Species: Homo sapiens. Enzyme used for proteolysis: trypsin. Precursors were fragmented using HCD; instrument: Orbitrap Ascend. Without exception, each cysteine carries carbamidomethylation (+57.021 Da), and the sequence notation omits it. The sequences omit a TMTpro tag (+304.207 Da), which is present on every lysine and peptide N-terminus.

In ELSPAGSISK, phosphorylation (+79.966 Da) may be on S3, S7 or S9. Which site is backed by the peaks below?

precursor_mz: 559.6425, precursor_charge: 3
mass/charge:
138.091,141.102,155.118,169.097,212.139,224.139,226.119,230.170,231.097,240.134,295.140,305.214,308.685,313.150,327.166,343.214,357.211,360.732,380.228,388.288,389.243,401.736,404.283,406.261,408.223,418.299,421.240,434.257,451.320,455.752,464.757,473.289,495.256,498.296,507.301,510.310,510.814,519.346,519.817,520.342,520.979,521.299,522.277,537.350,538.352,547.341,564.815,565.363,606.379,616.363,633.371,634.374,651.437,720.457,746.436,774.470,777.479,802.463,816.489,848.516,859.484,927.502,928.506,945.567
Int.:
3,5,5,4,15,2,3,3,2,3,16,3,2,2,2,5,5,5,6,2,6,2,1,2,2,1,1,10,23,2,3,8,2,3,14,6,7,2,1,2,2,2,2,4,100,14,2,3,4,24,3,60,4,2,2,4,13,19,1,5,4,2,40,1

Putting the modification on S7 matches y(2) at 538.352 and y(3) at 651.437; putting it on S9 does not. Modification at S7 explains b(3) at 634.374, b(5) at 802.463 and b(6) at 859.484; modification at S3 does not. The site is S7: ELSPAGS[Phospho]ISK.

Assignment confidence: 0.99
Ion assignments: y(1) at 451.320; y(2) at 538.352; y(3) at 651.437; y(7)^2 at 522.277; b(1) at 434.257; b(2) at 547.341; b(3) at 634.374; b(5) at 802.463; b(6) at 859.484; y(2)-H2O at 520.342; y(4)-H3PO4 at 720.457; y(4)-H3PO4^2 at 360.732; y(5)-H3PO4 at 777.479; y(5)-H3PO4^2 at 389.243; y(6)-H3PO4 at 848.516; y(7)-H3PO4 at 945.567; y(7)-H3PO4^2 at 473.289; b(3)-H2O at 616.363; b(7)-H3PO4 at 928.506; a(1) at 406.261; a(2) at 519.346; a(3) at 606.379; a(5) at 774.470; internal-PA-CO at 141.102; internal-PA at 169.097; internal-PAG at 226.119; internal-SPAG at 313.150; tag ion at 305.214